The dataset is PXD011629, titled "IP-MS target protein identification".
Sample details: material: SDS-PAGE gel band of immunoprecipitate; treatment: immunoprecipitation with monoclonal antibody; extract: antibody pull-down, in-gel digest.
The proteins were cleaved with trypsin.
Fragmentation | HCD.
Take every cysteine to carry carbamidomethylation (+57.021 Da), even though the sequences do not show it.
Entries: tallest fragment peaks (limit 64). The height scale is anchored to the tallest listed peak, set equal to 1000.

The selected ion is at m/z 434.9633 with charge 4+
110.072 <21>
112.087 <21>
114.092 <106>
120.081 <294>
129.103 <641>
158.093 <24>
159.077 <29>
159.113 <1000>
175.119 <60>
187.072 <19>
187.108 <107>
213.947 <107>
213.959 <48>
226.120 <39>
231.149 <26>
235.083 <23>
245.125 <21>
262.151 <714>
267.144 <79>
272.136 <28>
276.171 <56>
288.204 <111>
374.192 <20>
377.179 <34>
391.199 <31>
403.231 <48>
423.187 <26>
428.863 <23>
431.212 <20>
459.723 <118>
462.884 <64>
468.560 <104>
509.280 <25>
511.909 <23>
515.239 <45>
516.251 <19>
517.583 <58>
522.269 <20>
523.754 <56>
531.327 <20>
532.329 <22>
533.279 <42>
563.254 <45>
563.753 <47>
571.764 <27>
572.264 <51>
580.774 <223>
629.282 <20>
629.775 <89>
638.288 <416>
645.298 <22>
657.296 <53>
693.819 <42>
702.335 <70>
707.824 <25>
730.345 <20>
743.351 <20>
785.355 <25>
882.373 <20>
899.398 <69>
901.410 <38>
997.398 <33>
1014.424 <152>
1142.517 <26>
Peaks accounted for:
* 175.119 = y1
* 262.151 = y2
* 377.179 = y3
* 533.279 = y4
* 267.144 = y4(2+)
* 374.192 = y6(2+)
* 431.212 = y7(2+)
* 459.723 = y8(2+)
* 523.754 = y9(2+)
* 580.774 = y10(2+)
* 638.288 = y11(2+)
* 702.335 = y12(2+)
* 468.560 = y12(3+)
* 517.583 = y13(3+)
* 187.108 = b2
* 158.093 = y1-NH3
* 245.125 = y2-NH3
* 516.251 = y4-NH3
* 730.345 = y6-NH3
* 901.410 = y8-NH3
* 515.239 = y9-NH3(2+)
* 571.764 = y10-H2O(2+)
* 572.264 = y10-NH3(2+)
* 629.282 = y11-H2O(2+)
* 629.775 = y11-NH3(2+)
* 693.819 = y12-NH3(2+)
* 159.113 = a2
* 272.136 = int. DR
* 276.171 = int. FK
* 391.199 = int. FKD
* 112.087 = immonium R-NH3
* 120.081 = immonium F
Best match: SVFKDNQGNVDRDSR (confidence 99%)
Modified residues: none | Formula: C70H113N25O27 | Calculated mass: 1735.8238 Da | Precursor error: +0.2 ppm | Explained intensity: 67% | Source protein: Dedicator of cytokinesis protein 10 (DOCK10, Q96BY6) | Precursor neutral mass: 1735.824 Da | Order not fixed by the main ion series: S1-V2, V10-D11